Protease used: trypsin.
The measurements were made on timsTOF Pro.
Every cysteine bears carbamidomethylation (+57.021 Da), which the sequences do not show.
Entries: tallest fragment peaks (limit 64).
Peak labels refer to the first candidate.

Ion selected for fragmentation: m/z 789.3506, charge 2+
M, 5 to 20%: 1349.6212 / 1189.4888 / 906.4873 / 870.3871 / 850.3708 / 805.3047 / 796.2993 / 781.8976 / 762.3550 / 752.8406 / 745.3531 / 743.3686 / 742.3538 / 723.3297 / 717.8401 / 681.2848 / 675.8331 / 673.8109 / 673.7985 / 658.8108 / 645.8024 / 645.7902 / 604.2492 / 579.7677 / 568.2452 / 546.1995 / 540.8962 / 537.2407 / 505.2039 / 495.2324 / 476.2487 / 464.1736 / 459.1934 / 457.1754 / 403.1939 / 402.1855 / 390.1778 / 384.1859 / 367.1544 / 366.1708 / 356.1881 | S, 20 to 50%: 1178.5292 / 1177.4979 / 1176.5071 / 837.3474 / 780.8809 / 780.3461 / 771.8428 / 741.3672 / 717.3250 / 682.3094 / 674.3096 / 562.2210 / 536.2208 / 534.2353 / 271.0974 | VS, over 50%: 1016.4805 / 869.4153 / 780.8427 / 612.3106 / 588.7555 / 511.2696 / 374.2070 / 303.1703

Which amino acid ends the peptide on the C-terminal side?
Arginine, symbol R.

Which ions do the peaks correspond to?
303.1703 = y3, 374.2070 = y4, 511.2696 = y5, 612.3106 = y6, 741.3672 = y7, 869.4153 = y8, 1016.4805 = y9, 1176.5071 = y10, 588.7555 = y10 2+, 673.8109 = y12 2+, 717.3250 = y13 2+, 562.2210 = b6, 837.3474 = b8, 271.0974 = b4-H2O, 384.1859 = b5-H2O, 780.3461 = p-H2O 2+, 780.8427 = p-NH3 2+

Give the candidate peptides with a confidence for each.
GSSGLCFQETHAGAR, 99%

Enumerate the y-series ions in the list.
y3, y4, y5, y6, y7, y8, y9, y10, y12 and y13.